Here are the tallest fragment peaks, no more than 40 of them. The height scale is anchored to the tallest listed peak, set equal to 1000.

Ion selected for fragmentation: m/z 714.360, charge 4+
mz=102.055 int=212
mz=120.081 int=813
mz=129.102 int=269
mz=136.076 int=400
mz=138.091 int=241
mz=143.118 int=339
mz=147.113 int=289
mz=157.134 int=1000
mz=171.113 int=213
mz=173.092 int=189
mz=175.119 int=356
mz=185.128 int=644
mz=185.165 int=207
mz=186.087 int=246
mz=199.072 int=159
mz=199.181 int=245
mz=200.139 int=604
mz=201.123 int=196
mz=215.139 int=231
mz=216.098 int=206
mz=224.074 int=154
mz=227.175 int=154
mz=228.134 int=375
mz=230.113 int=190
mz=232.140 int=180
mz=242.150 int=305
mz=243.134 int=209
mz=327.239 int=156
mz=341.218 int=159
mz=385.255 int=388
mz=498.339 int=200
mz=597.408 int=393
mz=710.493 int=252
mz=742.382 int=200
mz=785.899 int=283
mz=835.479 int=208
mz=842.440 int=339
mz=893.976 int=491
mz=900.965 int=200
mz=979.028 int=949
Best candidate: TQTNPETGQTIISGM[Oxidation]GELHLDIIVDR 60%; alternatively other 40%
Observed mass: 2853.411 Da
Annotation:
mz=102.055 int=212 <imm. E>
mz=120.081 int=813 <?>
mz=129.102 int=269 <?>
mz=136.076 int=400 <?>
mz=138.091 int=241 <?>
mz=143.118 int=339 <?>
mz=147.113 int=289 <?>
mz=157.134 int=1000 <?>
mz=171.113 int=213 <?>
mz=173.092 int=189 <?>
mz=175.119 int=356 <y1>
mz=185.128 int=644 <?>
mz=185.165 int=207 <?>
mz=186.087 int=246 <?>
mz=199.072 int=159 <?>
mz=199.181 int=245 <?>
mz=200.139 int=604 <?>
mz=201.123 int=196 <?>
mz=215.139 int=231 <?>
mz=216.098 int=206 <?>
mz=224.074 int=154 <?>
mz=227.175 int=154 <?>
mz=228.134 int=375 <?>
mz=230.113 int=190 <b2>
mz=232.140 int=180 <?>
mz=242.150 int=305 <?>
mz=243.134 int=209 <?>
mz=327.239 int=156 <?>
mz=341.218 int=159 <?>
mz=385.255 int=388 <?>
mz=498.339 int=200 <?>
mz=597.408 int=393 <?>
mz=710.493 int=252 <?>
mz=742.382 int=200 <y13 2+>
mz=785.899 int=283 <y14 2+>
mz=835.479 int=208 <?>
mz=842.440 int=339 <y15 2+>
mz=893.976 int=491 <?>
mz=900.965 int=200 <?>
mz=979.028 int=949 <?>

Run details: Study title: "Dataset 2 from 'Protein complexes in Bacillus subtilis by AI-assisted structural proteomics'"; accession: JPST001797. This one is from Bacillus subtilis subsp. subtilis str. 168. Sample details: strain: 168; material: cell debris (insoluble fraction); treatment: in-cell crosslinking with DSSO; fraction: SCX 2, SEC 7. Proteins were subjected to digestion with trypsin. These spectra were measured on Q Exactive HF.